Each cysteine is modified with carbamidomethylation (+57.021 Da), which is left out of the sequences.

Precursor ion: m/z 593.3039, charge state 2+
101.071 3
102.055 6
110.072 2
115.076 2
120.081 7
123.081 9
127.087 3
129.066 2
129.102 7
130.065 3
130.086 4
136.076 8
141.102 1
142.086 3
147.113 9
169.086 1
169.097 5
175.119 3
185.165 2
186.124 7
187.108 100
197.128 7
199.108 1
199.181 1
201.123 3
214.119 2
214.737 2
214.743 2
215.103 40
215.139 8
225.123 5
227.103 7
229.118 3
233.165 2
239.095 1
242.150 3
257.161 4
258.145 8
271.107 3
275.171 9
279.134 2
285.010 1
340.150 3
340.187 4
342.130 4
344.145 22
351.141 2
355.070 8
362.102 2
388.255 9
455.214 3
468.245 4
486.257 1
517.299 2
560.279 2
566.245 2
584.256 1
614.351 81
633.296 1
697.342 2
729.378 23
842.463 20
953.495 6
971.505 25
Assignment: VDELDEPQKL
Estimated confidence: 70%
Also possible: VDELDPEQKL (30%)
Assigned peaks, taking the likeliest candidate:
101.071 → Q immonium
102.055 → E immonium
187.108 → a2
199.108 → internal EP-CO
201.123 → internal LD-CO
215.103 → b2
227.103 → internal EP
229.118 → internal LD
257.161 → internal QK
342.130 → internal DEP
344.145 → b3
388.255 → y3
455.214 → internal LDEP
486.257 → y8++
614.351 → y5
729.378 → y6
842.463 → y7
953.495 → y8-H2O
971.505 → y8

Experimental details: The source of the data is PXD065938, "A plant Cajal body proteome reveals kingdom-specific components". In terms of species, the sample is from Nicotiana benthamiana. Sample conditions: material: leaf; extract: streptavidin-enriched biotinylated proteins; treatment: biotin labelling; method: Q Exactive HF, top7; pooled peak list. The proteins had been digested by trypsin. Processing: isotope clusters collapsed and converted to charge 1; other peaks left as measured.